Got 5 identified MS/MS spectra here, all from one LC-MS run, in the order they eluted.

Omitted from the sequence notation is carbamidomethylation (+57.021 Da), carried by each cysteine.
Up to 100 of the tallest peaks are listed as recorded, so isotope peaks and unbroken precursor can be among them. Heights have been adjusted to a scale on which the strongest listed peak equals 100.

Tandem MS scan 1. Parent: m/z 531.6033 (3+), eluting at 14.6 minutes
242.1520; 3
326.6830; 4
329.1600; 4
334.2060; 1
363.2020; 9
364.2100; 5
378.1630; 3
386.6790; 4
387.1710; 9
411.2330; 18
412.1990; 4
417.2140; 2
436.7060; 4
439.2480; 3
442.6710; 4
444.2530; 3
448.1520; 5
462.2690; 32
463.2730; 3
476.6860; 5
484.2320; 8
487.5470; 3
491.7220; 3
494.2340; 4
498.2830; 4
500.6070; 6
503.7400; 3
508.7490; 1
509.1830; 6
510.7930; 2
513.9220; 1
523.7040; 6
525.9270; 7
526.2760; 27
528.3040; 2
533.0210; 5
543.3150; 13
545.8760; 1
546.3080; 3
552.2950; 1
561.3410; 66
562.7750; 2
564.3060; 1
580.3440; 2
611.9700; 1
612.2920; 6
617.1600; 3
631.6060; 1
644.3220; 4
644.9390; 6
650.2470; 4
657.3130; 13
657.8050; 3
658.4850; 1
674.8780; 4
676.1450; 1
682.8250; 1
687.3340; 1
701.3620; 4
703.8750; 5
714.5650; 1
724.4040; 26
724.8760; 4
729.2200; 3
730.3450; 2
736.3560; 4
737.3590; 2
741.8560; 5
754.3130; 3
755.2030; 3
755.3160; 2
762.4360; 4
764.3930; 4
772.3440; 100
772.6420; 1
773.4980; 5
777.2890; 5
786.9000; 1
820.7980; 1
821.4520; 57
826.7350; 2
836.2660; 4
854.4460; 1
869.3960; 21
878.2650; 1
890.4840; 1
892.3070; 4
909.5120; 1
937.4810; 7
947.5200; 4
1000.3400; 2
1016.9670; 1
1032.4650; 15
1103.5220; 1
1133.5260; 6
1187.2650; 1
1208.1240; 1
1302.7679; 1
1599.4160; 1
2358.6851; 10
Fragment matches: 329.1600 = b6++ | 363.2020 = y3 | 378.1630 = b7-NH3++ | 386.6790 = b7++ | 411.2330 = y7++ | 444.2530 = y4-H2O | 448.1520 = int SNMD | 462.2690 = y4 | 463.2730 = y4 M+1 | 498.2830 = a5 | 525.9270 = parent-NH3+++ | 526.2760 = b5 | 561.3410 = y5 | 657.3130 = b6 | 657.8050 = b12-NH3++ | 724.4040 = y6 | 772.3440 = b7 | 821.4520 = y7 | 869.3960 = b8 | 1032.4650 = b9
Possible sequences:
* RPASNMDPYVVTSR - almost certain
Formula: C67H109N21O22S
Theoretical neutral mass: 1591.7777 Da
Cleavages seen: 7 of 13
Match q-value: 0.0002

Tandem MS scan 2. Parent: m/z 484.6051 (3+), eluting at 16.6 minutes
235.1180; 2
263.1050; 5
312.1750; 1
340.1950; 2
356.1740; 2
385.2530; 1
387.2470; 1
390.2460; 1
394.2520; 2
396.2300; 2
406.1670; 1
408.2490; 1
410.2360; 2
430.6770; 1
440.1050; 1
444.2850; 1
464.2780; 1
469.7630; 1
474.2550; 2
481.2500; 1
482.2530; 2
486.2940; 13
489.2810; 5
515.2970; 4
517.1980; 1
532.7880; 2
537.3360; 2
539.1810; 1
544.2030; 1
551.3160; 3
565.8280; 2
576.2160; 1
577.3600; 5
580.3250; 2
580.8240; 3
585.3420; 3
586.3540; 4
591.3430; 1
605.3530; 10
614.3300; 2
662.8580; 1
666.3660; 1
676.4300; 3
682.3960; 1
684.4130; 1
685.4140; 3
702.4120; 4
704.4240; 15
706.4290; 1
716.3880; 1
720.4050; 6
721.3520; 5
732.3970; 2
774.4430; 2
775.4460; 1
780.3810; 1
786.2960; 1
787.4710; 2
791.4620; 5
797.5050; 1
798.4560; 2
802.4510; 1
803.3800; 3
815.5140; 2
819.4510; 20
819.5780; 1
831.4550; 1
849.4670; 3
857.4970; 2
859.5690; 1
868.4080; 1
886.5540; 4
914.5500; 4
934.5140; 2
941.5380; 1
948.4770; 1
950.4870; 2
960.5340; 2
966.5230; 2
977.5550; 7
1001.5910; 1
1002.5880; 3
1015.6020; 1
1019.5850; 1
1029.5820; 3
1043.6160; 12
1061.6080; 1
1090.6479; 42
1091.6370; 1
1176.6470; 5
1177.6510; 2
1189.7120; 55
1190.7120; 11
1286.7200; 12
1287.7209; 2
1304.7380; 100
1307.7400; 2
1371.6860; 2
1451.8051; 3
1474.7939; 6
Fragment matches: 235.1180 = int PH | 263.1050 = b2 | 312.1750 = y5++ | 486.2940 = y4 | 489.2810 = y8++ | 580.3250 = b10-NH3++ | 586.3540 = y10-H2O++ | 605.3530 = y5-H2O | 720.4050 = y6 | 732.3970 = b6 | 960.5340 = y8-NH3 | 966.5230 = b8 | 977.5550 = y8 | 1090.6479 = y9 | 1176.6470 = b10 | 1177.6510 = b10 M+1 | 1189.7120 = y10 | 1190.7120 = y10 M+1 | 1286.7200 = y11-H2O | 1287.7209 = y11-H2O M+1 | 1304.7380 = y11 | 1451.8051 = parent
Possible sequences:
* FDVITRPHPLEK - almost certain
Formula: C67H106N18O18
Theoretical neutral mass: 1450.7932 Da
Cleavages seen: 8 of 11
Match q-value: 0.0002

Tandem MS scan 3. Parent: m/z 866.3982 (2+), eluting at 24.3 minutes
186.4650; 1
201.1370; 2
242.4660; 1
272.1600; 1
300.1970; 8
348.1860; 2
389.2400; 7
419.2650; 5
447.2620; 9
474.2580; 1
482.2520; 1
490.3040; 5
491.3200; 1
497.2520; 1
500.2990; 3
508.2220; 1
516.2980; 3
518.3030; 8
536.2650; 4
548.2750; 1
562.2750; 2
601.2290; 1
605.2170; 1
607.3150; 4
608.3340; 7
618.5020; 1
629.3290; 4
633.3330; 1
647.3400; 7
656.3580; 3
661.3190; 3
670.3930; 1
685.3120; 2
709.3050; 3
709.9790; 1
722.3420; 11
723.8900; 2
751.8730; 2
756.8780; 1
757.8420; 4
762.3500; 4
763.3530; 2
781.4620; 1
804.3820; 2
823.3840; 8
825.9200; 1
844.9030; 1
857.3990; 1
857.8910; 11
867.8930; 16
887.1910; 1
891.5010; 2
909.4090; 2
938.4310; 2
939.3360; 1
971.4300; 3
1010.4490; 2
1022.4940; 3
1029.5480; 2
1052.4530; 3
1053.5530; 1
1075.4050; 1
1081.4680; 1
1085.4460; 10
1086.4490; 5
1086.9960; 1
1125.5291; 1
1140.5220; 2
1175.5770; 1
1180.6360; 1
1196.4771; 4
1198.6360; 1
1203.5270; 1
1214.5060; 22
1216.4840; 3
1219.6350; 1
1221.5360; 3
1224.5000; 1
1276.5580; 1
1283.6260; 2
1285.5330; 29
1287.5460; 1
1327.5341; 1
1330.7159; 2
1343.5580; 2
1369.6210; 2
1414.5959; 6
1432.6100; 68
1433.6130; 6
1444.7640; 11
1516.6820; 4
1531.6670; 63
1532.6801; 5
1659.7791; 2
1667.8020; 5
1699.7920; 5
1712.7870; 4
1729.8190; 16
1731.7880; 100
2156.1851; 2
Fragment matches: 300.1970 = b3 | 389.2400 = y3 | 419.2650 = a4 | 447.2620 = b4 | 490.3040 = a5 | 518.3030 = b5 | 536.2650 = y4 | 607.3150 = y5 | 629.3290 = b6-H2O | 647.3400 = b6 | 722.3420 = y6 | 823.3840 = y7 | 857.3990 = parent-H2O++ | 857.8910 = parent-NH3++ | 909.4090 = b8 | 1010.4490 = b9 | 1085.4460 = y9 | 1086.4490 = y9 M+1 | 1196.4771 = y10-H2O | 1214.5060 = y10 | 1221.5360 = y11-CH4SO | 1285.5330 = y11 | 1343.5580 = b12 | 1414.5959 = y12-H2O | 1432.6100 = y12 | 1433.6130 = y12 M+1 | 1531.6670 = y13 | 1532.6801 = y13 M+1 | 1731.7880 = parent
Possible sequences:
* TVVFAEDM[+15.9949]TDAM[+15.9949]LEK - almost certain
Formula: C73H118N16O28S2
Theoretical neutral mass: 1730.7743 Da
Cleavages seen: 10 of 14
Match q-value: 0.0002
Species: Phytophthora nicotianae

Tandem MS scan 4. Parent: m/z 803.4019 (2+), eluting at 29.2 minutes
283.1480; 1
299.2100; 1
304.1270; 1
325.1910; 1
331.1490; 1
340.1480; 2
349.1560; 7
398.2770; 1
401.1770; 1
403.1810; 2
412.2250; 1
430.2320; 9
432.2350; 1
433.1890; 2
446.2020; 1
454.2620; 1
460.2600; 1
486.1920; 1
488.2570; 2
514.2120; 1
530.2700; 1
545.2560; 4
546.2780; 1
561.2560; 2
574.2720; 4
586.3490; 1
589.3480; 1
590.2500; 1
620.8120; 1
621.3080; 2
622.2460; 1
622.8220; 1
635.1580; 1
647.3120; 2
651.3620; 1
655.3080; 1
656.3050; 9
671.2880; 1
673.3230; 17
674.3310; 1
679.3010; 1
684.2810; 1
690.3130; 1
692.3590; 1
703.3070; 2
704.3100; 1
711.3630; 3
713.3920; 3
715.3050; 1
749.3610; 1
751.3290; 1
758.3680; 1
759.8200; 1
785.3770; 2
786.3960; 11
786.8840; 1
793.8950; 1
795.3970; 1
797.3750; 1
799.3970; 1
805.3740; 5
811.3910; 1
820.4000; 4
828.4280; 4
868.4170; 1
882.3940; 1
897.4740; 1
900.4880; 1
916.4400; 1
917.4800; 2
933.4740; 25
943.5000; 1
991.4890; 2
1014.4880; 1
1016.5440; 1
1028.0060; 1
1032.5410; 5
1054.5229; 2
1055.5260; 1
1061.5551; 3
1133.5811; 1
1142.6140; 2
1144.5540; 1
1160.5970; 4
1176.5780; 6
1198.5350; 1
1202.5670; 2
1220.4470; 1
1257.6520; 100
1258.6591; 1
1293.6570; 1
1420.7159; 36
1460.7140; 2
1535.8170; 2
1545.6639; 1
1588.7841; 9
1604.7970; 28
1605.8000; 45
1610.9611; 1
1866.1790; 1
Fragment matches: 325.1910 = int PQV | 349.1560 = b3 | 412.2250 = y4-H2O | 430.2320 = y4 | 446.2020 = b4 | 545.2560 = y5 | 574.2720 = b5 | 620.8120 = y11-NH3++ | 655.3080 = y6-H2O | 656.3050 = b6-NH3 | 673.3230 = b6 | 674.3310 = b6 M+1 | 786.3960 = y7 | 820.4000 = b7 | 916.4400 = y8-NH3 | 933.4740 = b8 | 1032.5410 = y9 | 1061.5551 = b9 | 1160.5970 = y10 | 1176.5780 = b10 | 1257.6520 = y11 | 1258.6591 = y11 M+1 | 1420.7159 = y12 | 1605.8000 = parent
Possible sequences:
* ANYPQVFLQDPEGK - almost certain
Formula: C73H108N18O23
Theoretical neutral mass: 1604.7835 Da
Cleavages seen: 9 of 13
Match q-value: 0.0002

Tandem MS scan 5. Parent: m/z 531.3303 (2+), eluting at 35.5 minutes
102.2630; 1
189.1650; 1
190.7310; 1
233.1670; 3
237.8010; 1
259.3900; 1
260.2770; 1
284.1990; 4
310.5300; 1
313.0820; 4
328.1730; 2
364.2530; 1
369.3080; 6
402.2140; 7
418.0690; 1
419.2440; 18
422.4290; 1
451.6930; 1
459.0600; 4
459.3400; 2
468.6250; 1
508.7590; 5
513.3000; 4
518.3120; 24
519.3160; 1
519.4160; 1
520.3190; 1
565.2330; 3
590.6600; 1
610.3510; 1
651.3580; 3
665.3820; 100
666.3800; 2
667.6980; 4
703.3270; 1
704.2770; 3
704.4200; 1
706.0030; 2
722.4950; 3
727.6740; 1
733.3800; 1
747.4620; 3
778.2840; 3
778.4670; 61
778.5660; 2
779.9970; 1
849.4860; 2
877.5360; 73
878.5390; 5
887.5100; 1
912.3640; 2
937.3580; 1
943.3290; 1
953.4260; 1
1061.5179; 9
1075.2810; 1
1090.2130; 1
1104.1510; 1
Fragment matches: 284.1990 = b3 | 402.2140 = y3-NH3 | 419.2440 = y3 | 518.3120 = y4 | 519.3160 = y4 M+1 | 520.3190 = y4 M+2 | 665.3820 = y5 | 666.3800 = y5 M+1 | 778.4670 = y6 | 877.5360 = y7 | 878.5390 = y7 M+1
Possible sequences:
* AIVIFVPFR - almost certain
Formula: C54H84N12O10
Theoretical neutral mass: 1060.6433 Da
Cleavages seen: 5 of 8
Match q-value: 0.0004
Species: Phytophthora nicotianae

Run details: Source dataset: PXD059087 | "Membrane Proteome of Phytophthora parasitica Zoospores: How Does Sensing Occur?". Sample species: Phytophthora nicotianae. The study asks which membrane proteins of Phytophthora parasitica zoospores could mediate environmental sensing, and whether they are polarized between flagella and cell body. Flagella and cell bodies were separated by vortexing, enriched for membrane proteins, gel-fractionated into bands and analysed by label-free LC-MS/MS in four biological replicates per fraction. Sample conditions: material: zoospore flagella membrane fraction; time: zoospore stage; medium: V8 liquid medium, then 2% water agar for 7 days, zoospores released in water; extract: membrane-enriched (Mem-PER), SDS-PAGE gel band in-gel tryptic digest. Digested with trypsin. For these measurements the instrument was timsTOF Pro.